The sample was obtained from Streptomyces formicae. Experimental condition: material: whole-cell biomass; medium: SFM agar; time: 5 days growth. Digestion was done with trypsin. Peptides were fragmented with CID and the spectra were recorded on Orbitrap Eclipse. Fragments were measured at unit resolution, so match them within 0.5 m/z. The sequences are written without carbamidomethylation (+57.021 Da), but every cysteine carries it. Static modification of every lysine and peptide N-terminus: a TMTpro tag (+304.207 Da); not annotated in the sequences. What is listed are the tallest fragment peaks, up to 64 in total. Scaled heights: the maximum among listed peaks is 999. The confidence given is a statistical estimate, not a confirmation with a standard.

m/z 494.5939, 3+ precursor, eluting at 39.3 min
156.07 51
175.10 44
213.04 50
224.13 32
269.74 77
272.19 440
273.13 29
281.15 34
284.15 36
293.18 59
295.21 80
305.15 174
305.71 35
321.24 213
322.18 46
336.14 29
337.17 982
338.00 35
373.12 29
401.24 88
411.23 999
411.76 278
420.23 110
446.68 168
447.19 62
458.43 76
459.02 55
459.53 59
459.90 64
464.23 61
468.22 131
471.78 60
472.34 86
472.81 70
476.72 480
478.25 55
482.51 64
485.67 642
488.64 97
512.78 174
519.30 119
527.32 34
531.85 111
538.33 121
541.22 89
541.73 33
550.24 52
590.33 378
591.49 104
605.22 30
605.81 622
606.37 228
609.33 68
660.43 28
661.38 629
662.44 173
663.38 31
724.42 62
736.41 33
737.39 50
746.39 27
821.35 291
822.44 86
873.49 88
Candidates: {"DVAAPDAHEPR": 0.99}
PTMs: only the fixed ones | Elemental formula: C57[13C]7H101N17[15N]2O21 | Calculated monoisotopic mass: 1480.7595 Da | Intensity explained: 52% | Backbone bonds with an ion: 10 of 10 | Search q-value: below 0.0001 | Protein match: Uncharacterized protein (KY5_0716, A0A291Q2N8) | Taxon: Streptomyces formicae | Residues whose order the peaks leave open: none
Fragment annotation: y7 2+ 411.23; b4 661.38; b9 2+ 605.81; y2 272.19; b3 590.33; y7 821.35; y5 2+ 305.15; b4 isotope 662.44; y8 2+ 446.68; y4 538.33; b2 519.30; y10 2+ 531.85; b1 420.23; b3 isotope 591.49; p-H2O 3+ 488.64; b8 2+ 541.22; y3 401.24; b6 873.49; y7 isotope 822.44; b7 2+ 472.81; y5 609.33; y6 724.42; y1 175.10